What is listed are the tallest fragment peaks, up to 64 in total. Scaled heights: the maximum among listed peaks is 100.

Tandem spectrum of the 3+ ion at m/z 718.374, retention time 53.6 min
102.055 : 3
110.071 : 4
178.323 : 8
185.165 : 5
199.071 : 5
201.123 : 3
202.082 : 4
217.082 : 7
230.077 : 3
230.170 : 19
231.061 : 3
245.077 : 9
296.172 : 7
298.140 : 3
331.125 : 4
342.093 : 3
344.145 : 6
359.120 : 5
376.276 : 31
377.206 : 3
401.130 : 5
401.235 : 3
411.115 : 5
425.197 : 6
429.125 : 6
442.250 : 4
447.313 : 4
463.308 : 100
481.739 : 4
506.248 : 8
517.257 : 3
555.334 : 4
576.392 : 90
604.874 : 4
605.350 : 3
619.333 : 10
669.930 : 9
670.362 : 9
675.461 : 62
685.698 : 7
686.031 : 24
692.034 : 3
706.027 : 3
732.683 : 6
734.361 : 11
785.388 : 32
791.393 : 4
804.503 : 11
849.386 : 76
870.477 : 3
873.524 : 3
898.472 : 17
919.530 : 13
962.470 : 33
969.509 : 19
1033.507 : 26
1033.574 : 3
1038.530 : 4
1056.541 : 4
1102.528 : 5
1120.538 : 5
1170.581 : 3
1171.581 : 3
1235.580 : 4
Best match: (+229.16)-M(+15.99)EIDDLASNVET(+27.99)VSK(+229.16) 85%; alternatively anything else 15%
PTMs: a TMT 6/10/11-plex tag on the N-terminus, oxidation on M1, formylation on T12 and a TMT 6/10/11-plex tag on K15; Molecular formula: C85[13C]8H155N19[15N]2O34S; Explained intensity: 57%; Backbone bonds with an ion: 11 of 14; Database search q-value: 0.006; Taxon: Mus musculus; Neutral mass: 2152.100 Da; Order not shown by the fragments: V10-V13
Peak annotations: 463.308 -> y2, 849.386 -> b5, 962.470 -> b6, 785.388 -> b5-CH4SO, 376.276 -> y1, 1033.507 -> b7, 230.170 -> tag ion, 969.509 -> b7-CH4SO, 898.472 -> b6-CH4SO, 919.530 -> y6, 734.361 -> b4, 619.333 -> b3, 670.362 -> b4-CH4SO, 506.248 -> b2, 344.145 -> internal IDD, 1120.538 -> b8, 1102.528 -> b8-H2O, 1056.541 -> b8-CH4SO, 202.082 -> internal SN, 442.250 -> b2-CH4SO, 555.334 -> b3-CH4SO, 1171.581 -> b9-CH4SO+i, 102.055 -> immonium E, 231.061 -> internal DD, 377.206 -> b1, 1170.581 -> b9-CH4SO, 1033.574 -> y7

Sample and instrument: Organism of origin: Mus musculus. Conditions of this sample: strain: C57BL/6J; material: quadriceps muscle; extract: TiO2 phosphopeptide enrichment (acetyl-lysine flow-through); sex: male; mixed groups: young, aged, aged + Corylin, pooled reference. Enzyme: trypsin. Mass spectrometer: Orbitrap Fusion Lumos.